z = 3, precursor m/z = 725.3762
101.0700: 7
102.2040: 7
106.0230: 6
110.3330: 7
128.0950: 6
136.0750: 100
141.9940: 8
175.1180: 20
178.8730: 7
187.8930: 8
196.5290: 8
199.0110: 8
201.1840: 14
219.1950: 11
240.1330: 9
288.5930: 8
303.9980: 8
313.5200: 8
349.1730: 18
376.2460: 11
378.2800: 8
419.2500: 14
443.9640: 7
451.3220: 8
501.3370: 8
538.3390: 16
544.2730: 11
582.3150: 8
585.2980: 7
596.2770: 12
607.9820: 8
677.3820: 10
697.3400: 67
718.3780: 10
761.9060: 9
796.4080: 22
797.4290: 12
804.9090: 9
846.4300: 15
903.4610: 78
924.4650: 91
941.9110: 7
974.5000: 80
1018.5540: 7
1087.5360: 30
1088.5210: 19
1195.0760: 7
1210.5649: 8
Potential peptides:
1. (+304.21)-NYDVQYIAGGATQNSIR 99%
Mods: an iTRAQ 8-plex tag on the N-terminus
Elemental formula: C87[13C]7H148N27[15N]O31
Calculated mass: 2173.1070 Da
Precursor error: -0.1 ppm
Share of listed intensity explained: 62%
Bonds covered: 11 of 16
Species: Phaeodactylum tricornutum
Precursor neutral mass: 2173.107 Da
Stretches of unproven order: G10-A11, T12-I16
Assignments: 101.0700 -> immonium Q, 136.0750 -> immonium Y, 175.1180 -> y1, 419.2500 -> b1, 582.3150 -> b2, 697.3400 -> b3, 718.3780 -> y6, 796.4080 -> b4, 846.4300 -> y8, 903.4610 -> y9, 924.4650 -> b5, 974.5000 -> y10, 1087.5360 -> b6

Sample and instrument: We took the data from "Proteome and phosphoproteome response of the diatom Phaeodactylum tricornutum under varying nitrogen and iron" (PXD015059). The origin of the sample is Phaeodactylum tricornutum. Recorded for this sample: material: cells. Digestion protease: trypsin. The mass spectrometer was LTQ Orbitrap Velos.